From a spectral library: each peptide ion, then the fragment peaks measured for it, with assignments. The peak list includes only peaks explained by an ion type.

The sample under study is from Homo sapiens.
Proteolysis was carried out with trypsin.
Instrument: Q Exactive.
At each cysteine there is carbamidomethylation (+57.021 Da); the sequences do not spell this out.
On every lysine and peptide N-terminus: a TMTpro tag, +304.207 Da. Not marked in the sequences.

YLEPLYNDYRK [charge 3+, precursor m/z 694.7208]
	305.215 (36) = intact tag
	385.746 (30) = y3(2+)
	440.282 (9) = a1
	451.318 (42) = y1
	468.276 (39) = b1
	581.360 (29) = b2
	682.409 (8) = a3
	686.879 (14) = y8(2+)
	710.402 (85) = b3
	770.482 (35) = y3
	920.537 (26) = b5
	1312.671 (81) = b8
	1372.751 (100) = y8
How sure: near certain

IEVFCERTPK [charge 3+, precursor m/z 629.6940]
	305.213 (38) = intact tag
	418.298 (54) = b1
	451.318 (92) = y1
	547.340 (71) = b2
	548.372 (100) = y2
	646.407 (32) = b3
	649.418 (36) = y3
	793.478 (35) = b4
How sure: near certain

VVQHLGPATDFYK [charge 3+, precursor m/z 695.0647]
	376.286 (5) = a1
	404.279 (21) = b1
	451.319 (59) = y1
	469.792 (10) = b6(2+)
	503.349 (29) = b2
	596.371 (3) = y2-18
	614.381 (44) = y2
	631.408 (100) = b3
	661.869 (7) = b10(2+)
	735.406 (6) = b11(2+)
	740.471 (9) = a4
	761.449 (46) = y3
	768.466 (49) = b4
	853.551 (10) = a5
	876.475 (31) = y4
	881.549 (15) = b5
	938.572 (17) = b6
	977.525 (31) = y5
	1048.561 (17) = y6
	1145.613 (51) = y7
	1202.634 (91) = y8
How sure: near certain